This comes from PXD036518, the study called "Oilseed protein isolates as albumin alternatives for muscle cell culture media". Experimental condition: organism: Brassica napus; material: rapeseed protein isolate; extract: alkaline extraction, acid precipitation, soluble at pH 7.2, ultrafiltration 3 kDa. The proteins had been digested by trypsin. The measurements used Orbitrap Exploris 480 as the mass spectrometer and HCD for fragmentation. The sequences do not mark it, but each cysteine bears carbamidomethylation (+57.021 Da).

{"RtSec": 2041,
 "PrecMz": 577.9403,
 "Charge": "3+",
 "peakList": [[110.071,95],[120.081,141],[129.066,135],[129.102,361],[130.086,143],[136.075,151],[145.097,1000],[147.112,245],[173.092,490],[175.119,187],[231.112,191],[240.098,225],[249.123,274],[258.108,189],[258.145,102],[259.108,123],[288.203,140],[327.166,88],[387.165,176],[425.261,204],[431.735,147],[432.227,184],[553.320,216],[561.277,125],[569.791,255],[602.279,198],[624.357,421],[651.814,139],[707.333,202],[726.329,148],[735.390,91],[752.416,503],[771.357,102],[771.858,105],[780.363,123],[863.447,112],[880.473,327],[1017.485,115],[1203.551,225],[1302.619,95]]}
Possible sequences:
- TAEQVGEYKDYTAEK - 0.90
Formula: C75H114N18O29; Monoisotopic mass: 1730.7999 Da; Precursor error: -0.5 ppm; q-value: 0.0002; Protein: (rape) hypothetical protein (DARMORV10_A04P06430.1, A0A817AJF9); Residues: 138-152
Assigned peaks:
mz,ion
129.10,y1-18
130.09,y1-17
136.08,imm. Y
145.10,a2
147.11,y1
173.09,b2
240.10,internal EQ-18
258.11,internal EQ
258.15,y2-18
602.28,y10^2+
651.81,y11^2+
707.33,y12-17^2+
726.33,y6
771.36,y13-18^2+
771.86,y13-17^2+
780.36,y13^2+
1017.49,y8
1203.55,y10
1302.62,y11
Another precursor seems to contribute: EFQQAQHLR (2+, m/z 578.80): y1 175.12, y2 288.20, y3 425.26, y4 553.32, y5 624.36, y6 752.42, y7 880.47